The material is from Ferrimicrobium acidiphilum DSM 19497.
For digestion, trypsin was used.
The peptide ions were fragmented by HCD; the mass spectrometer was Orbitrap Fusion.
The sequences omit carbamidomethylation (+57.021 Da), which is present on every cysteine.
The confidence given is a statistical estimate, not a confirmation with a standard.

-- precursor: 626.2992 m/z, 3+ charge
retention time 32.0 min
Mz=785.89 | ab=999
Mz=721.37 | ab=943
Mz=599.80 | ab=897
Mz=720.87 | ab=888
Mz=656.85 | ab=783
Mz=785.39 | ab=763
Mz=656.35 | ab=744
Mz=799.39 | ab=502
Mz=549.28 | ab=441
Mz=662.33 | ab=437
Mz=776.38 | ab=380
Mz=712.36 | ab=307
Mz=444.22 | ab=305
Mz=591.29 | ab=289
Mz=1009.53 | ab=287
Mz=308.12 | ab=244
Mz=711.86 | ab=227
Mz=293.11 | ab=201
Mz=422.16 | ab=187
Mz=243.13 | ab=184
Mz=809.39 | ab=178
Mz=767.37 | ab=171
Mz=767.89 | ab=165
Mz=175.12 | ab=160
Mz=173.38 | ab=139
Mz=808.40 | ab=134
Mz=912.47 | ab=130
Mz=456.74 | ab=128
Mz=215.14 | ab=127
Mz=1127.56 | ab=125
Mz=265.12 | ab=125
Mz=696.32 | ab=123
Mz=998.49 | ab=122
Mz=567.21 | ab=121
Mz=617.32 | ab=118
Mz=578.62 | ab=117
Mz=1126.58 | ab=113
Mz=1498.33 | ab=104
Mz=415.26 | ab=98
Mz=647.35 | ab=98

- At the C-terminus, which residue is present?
  Residue: arginine (R).

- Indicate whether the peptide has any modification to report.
  Modifications to report: none.

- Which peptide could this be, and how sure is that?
  SGYEELTGQLHAFPGDR
Probability correct: 0.99

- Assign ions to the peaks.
  175.12: y1, 215.14: LT internal, 243.13: EL internal, 265.12: YE-CO internal, 293.11: YE internal, 308.12: b3, 422.16: YEE internal, 444.22: y4, 456.74: y8^2+, 549.28: y10^2+, 591.29: y5, 599.80: y11^2+, 647.35: y12-H2O^2+, 656.35: y12^2+, 656.85: y12^2+ 13C, 662.33: y6, 711.86: y13-H2O^2+, 712.36: y13-NH3^2+, 720.87: y13^2+, 721.37: y13^2+ 13C, 776.38: y14-H2O^2+, 785.39: y14^2+, 785.89: y14^2+ 13C, 799.39: y7, 912.47: y8